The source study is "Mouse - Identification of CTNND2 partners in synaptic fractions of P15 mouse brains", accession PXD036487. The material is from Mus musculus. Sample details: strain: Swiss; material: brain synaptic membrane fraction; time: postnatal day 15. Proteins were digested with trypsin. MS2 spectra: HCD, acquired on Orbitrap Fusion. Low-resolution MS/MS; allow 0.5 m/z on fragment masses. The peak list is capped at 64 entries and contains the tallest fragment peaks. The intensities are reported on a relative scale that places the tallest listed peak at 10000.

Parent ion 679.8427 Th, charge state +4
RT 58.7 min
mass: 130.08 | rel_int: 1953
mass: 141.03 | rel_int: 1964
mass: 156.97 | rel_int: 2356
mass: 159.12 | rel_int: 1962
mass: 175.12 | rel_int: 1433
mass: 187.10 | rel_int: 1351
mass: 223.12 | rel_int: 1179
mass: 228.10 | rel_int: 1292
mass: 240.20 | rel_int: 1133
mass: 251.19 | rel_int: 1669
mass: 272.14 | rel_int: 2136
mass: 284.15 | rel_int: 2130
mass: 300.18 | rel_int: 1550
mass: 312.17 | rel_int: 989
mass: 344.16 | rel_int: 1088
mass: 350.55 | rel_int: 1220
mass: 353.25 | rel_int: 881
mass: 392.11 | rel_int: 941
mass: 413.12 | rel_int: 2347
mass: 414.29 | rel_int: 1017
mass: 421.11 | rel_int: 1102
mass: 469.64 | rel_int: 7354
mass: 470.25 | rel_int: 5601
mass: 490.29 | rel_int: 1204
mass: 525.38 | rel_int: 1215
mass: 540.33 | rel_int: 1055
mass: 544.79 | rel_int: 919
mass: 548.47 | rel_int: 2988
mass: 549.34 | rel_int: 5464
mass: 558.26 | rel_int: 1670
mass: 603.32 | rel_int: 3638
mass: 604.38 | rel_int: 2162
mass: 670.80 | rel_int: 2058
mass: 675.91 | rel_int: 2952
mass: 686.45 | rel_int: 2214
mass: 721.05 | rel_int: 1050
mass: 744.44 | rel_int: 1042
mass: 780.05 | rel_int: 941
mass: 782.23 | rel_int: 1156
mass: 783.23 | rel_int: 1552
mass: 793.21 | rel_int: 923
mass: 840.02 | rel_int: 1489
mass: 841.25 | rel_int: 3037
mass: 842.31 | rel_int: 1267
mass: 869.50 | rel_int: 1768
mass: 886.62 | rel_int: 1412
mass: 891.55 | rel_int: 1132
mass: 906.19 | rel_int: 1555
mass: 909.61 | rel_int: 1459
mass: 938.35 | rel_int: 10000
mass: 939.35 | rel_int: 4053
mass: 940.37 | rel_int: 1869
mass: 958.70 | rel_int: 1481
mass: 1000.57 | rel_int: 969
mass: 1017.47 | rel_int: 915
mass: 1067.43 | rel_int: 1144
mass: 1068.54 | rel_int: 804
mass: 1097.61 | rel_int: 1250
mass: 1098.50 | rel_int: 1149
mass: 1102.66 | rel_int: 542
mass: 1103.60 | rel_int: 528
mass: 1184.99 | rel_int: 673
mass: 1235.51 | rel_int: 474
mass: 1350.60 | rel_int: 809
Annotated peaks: y1-H2O 156.97; y1 175.12; y2-H2O 228.10; y5²⁺ 312.17; y7²⁺ 392.11; b8²⁺ or y8²⁺ 421.11; y9²⁺ 470.25; y15-H2O³⁺ or b15-H2O³⁺ 549.34; y7 783.23; b8 841.25; b8 13C 842.31; y17²⁺ 938.35
Call: MAGHEAEDVLDILRLNVGGCIYTAR (prob. 90%)
Modifications: none; Chemical formula: C116H190N34O37S2; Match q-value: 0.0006; Residues the ladder does not order: M1-D8, V9-N16, V17-G18, G19-C20, I21-A24